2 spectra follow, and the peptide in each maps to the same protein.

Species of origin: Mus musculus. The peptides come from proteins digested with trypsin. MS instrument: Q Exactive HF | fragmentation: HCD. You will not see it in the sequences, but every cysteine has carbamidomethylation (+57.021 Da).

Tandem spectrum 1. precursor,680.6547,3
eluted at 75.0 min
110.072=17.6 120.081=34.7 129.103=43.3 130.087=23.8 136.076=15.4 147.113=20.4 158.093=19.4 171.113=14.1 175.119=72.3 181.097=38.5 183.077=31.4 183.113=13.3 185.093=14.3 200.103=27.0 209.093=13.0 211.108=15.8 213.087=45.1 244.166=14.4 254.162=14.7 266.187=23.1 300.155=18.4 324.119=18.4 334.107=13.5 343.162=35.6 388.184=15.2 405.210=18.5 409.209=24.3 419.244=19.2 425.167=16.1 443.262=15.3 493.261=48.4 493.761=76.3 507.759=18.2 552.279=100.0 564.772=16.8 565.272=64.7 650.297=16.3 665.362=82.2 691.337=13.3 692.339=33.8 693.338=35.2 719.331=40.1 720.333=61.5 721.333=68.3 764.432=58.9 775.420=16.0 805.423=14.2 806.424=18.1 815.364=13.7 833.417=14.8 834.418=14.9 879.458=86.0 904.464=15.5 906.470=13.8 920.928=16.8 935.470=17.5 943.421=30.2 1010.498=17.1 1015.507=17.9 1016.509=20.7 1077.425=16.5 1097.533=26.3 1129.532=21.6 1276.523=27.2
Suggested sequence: AQNDRETQSMDVIFTER (0.99)
Assignments:
175.119,y1
405.210,y3
552.279,y4
665.362,y5
764.432,y6
879.458,y7
1010.498,y8
1097.533,y9
920.928,y15²⁺
200.103,b2
815.364,b7
943.421,b8
1276.523,b11
158.093,y1-NH3
388.184,y3-NH3
183.077,b2-NH3
334.107,internal SMD
120.081,imm. F

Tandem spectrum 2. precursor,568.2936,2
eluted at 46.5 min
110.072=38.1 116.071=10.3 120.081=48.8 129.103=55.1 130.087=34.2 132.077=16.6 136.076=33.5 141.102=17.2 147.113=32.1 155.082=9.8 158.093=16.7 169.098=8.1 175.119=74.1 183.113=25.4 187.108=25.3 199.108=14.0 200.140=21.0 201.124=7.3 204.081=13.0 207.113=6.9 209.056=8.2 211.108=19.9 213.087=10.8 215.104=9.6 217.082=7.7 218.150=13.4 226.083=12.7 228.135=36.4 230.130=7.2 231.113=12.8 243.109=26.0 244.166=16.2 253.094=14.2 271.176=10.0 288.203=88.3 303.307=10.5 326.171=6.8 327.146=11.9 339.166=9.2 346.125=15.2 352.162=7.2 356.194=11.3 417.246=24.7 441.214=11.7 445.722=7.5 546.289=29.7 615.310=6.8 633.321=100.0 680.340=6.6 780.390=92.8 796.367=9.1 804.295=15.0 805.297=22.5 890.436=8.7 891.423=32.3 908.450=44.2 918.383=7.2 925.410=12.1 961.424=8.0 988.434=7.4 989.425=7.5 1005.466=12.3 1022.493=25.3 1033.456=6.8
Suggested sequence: INQFSEEIR (0.99)
Assignments:
175.119,y1
288.203,y2
417.246,y3
546.289,y4
633.321,y5
780.390,y6
908.450,y7
1022.493,y8
228.135,b2
356.194,b3
158.093,y1-NH3
271.176,y2-NH3
615.310,y5-H2O
890.436,y7-H2O
891.423,y7-NH3
445.722,y7-H2O²⁺
1005.466,y8-NH3
211.108,b2-NH3
339.166,b3-NH3
200.140,a2
217.082,internal SE
243.109,internal NQ
346.125,internal SEE
120.081,imm. F

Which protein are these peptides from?
Intraflagellar transport protein 74 homolog (Ift74, Q8BKE9).

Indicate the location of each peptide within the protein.
AQNDRETQSMDVIFTER (178-194), INQFSEEIR (333-341).

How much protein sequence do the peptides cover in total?
Covered: 26 of 600 residues = 4%.